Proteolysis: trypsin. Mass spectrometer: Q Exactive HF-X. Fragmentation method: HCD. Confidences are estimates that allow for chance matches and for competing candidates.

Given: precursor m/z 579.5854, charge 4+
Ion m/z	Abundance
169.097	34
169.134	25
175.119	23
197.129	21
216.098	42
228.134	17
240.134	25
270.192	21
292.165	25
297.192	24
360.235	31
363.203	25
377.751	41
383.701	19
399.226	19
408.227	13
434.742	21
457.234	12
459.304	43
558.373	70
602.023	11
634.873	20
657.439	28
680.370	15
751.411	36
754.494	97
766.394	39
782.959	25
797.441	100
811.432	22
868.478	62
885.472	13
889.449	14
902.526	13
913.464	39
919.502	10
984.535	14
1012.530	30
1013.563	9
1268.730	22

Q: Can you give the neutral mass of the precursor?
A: The calculation (m/z − 1.00728) × 4 returns 2314.312 Da.

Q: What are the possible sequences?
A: SQKPAPAAPAKPGTSTAPVVVGKR - 0.99

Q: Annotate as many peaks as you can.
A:
754.494  y7
558.373  y5
459.304  y4
216.098  b2
377.751  y7++
751.411  b8
169.097  int PA
360.235  y3
657.439  y6
240.134  int APA
782.959  y16++
169.134  int PV-CO
297.192  int KPA
175.119  y1
1268.730  y13
197.129  int PV
634.873  y13++
680.370  b7
408.227  int PAPAA
902.526  y19++
602.023  y19+++
919.502  b10

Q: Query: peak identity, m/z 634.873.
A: That's y13++ at m/z 634.873, in other words the last 13 residues (PGTSTAPVVVGKR), charge 2+.